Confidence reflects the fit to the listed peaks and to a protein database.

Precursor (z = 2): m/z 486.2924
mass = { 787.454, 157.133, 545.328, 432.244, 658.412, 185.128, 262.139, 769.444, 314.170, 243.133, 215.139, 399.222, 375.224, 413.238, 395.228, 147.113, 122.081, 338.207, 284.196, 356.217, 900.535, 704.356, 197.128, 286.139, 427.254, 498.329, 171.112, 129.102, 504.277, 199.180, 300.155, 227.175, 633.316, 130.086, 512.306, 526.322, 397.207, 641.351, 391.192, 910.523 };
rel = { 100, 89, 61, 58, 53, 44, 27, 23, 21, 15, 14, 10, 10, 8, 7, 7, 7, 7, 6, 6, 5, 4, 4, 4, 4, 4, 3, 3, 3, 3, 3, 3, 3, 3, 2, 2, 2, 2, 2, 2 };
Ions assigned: 147.11: y1 +K; 262.14: y2 +D; 375.22: y3 +L; 432.24: y4 +G; 545.33: y5 +L; 658.41: y6 +I; 787.45: y7 +E; 900.54: y8 +L; 185.13: b2 +AL; 314.17: b3 +E; 427.25: b4 +I; 129.10: y1-H2O; 130.09: y1-NH3; 769.44: y7-H2O; 157.13: a2; 171.11: int. LG; 199.18: int. IL-CO; 215.14: int. LE-CO; 227.18: int. IL; 243.13: int. LE; 284.20: int. ILG; 286.14: int. GLD; 338.21: int. LEI-H2O; 356.22: int. LEI; 399.22: int. LGLD; 413.24: int. EILG
Putative peptide: ALEILGLDK
Posterior probability: 99%
Modifications: none; Elemental formula: C44H78N10O14; Monoisotopic mass: 970.5699 Da; Cleavages seen: 8 of 8; Protein's organism: Staphylococcus aureus; Order not fixed by the main ion series: none
Probably mixed in: QAGVGAAVVAELSER, charge 3, m/z 486.26; its peaks: 391.19: y3; 504.28: y4; 633.32: y5; 704.36: y6

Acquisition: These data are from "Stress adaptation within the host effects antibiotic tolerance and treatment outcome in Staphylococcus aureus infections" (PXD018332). Sample species: Staphylococcus aureus. The study asks how host-mediated stress (acidic pH, neutrophils, murine abscesses) and antibiotic treatment promote antibiotic-tolerant persisters in Staphylococcus aureus. Proteomics of insoluble protein fractions was used to link protein aggregation with dormancy and regrowth. The sample: extract: insoluble protein fraction, trypsin digest. Cleavage enzyme: trypsin. Instrument | Q Exactive.